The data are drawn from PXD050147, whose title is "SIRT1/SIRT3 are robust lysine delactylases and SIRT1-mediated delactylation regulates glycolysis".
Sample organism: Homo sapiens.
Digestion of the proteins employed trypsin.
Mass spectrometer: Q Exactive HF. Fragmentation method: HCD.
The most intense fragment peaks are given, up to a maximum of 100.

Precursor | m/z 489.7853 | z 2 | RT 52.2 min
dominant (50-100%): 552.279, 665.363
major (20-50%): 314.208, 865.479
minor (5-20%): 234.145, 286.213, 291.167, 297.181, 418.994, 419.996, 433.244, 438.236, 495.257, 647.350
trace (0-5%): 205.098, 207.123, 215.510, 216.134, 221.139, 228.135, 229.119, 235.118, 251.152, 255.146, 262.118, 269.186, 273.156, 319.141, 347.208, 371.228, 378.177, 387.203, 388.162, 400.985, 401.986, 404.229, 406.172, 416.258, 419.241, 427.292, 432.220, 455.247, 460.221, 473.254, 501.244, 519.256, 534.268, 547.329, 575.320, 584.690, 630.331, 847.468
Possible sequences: {"IK[Lactyl]LGGFGSK": 0.75, "something else": 0.25}
Ions assigned: internal GF (205.098), y2-H2O (216.134), internal LGG (228.135), y2 (234.145), internal GGF (262.118), y3-H2O (273.156), a2 (286.213), y3 (291.167), b2-NH3 (297.181), b2 (314.208), internal GGFG (319.141), internal K[Lactyl]LG (371.228), b3 (427.292), y8^2 (433.244), y4 (438.236), y5 (495.257), y6-H2O (534.268), y6 (552.279), y7-H2O (647.350), y7 (665.363), y8-H2O (847.468), y8 (865.479)